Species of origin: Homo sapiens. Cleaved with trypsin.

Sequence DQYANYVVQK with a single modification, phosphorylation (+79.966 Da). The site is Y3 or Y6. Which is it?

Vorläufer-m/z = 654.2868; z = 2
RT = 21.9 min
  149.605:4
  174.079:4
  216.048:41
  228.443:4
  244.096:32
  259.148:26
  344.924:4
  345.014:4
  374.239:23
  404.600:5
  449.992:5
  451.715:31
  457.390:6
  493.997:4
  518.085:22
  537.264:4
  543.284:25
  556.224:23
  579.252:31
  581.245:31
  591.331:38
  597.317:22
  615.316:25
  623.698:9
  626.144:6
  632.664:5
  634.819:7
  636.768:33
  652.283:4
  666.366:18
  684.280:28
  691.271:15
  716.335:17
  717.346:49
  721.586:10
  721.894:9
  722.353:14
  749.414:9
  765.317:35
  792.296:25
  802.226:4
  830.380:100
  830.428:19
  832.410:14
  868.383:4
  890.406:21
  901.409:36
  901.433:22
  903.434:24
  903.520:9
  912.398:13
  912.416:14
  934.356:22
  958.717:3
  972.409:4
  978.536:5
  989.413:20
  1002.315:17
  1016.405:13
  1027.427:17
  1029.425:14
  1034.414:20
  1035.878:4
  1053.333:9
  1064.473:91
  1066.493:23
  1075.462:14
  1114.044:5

Ion evidence (y_5 at 716.335, y_6 at 830.380 and y_7 at 901.409) fits Y6, not Y3. The site turns out to be Y6: DQYANY[+79.9663]VVQK.

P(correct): 0.99
Peak labels: 830.380 -> y_6; 1064.473 -> y_8; 901.409 -> y_7; 244.096 -> b_2; 374.239 -> y_3; 716.335 -> y_5